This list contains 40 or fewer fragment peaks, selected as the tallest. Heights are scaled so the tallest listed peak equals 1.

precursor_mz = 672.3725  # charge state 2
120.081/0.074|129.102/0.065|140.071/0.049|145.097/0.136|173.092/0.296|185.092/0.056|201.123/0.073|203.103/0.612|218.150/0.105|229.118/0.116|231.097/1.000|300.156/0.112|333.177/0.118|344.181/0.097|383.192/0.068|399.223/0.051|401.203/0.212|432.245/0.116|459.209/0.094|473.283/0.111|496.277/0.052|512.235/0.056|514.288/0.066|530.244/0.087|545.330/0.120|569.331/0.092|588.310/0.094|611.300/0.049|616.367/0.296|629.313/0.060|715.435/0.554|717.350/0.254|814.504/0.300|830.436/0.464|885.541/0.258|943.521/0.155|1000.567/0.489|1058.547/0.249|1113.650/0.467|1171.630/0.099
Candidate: TELDAVVALVDAK, 99%
PTMs: none | Monoisotopic mass: 1342.7344 Da | Error: -2.9 ppm | Explained intensity: 68% | Bonds covered: 10 of 12 | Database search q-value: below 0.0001 | Neutral mass: 1342.730 Da | Residues whose order the peaks leave open: T1-E2, A12-K13
Interpreted peaks: 218.150 -> y2, 333.177 -> y3, 432.245 -> y4, 545.330 -> y5, 616.367 -> y6, 715.435 -> y7, 814.504 -> y8, 885.541 -> y9, 1000.567 -> y10, 1113.650 -> y11, 231.097 -> b2, 344.181 -> b3, 459.209 -> b4, 530.244 -> b5, 629.313 -> b6, 129.102 -> y1-18, 201.123 -> y2-17, 512.235 -> b5-18, 611.300 -> b6-18, 203.103 -> a2, 229.118 -> int(LD), 300.156 -> int(LDA), 399.223 -> int(LDAV)
Apparently also in the isolation window: TALDILEDAGLGR (2+, m/z 672.36): 173.092 -> b2, 401.203 -> b4, 473.283 -> y5, 514.288 -> b5, 588.310 -> y6, 717.350 -> y7, 830.436 -> y8, 943.521 -> y9, 1058.547 -> y10, 1171.630 -> y11

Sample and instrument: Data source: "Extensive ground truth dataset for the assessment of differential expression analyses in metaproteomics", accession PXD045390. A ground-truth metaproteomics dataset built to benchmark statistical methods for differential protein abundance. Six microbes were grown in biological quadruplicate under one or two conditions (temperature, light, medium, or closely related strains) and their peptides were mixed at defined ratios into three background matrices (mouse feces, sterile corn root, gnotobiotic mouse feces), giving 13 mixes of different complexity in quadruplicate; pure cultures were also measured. The enzyme used for digestion was trypsin. For these measurements the instrument was Orbitrap Exploris 480 and fragmentation was done by HCD.